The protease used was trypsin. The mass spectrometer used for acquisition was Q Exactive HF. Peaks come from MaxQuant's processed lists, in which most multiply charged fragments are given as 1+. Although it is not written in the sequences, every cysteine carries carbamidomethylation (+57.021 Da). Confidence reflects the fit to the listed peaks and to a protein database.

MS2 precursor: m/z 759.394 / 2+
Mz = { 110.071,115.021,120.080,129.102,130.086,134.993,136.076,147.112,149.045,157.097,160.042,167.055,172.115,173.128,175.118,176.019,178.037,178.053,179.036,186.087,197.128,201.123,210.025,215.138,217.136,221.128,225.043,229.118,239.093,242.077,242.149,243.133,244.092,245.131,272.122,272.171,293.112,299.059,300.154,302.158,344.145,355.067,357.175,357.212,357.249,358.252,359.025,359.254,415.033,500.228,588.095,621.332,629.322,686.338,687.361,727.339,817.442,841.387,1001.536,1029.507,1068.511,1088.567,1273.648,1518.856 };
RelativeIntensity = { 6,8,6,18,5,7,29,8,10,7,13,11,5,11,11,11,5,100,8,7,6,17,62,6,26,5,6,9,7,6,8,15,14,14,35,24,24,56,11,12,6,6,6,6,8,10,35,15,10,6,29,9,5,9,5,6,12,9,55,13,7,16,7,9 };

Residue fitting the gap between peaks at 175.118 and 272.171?
A residue mass of 97.053, that of proline (P), matches the observed gap of 97.053.

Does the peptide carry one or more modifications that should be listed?
Modifications to report: none.

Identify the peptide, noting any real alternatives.
MLGQSPSPVSYVPR (prob. 0.99)

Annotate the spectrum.
* 136.076 = imm(Y)
* 175.118 = y1
* 217.136 = a2
* 245.131 = b2
* 272.122 = int. SPS
* 272.171 = y2
* 621.332 = y5
* 1001.536 = y9
* 1088.567 = y10
* 1273.648 = y12

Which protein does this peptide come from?
UDP-glucuronosyltransferase 1A6 (Ugt1a6, Q64435), residues 181 to 194 (other genes whose proteins hold it: 2).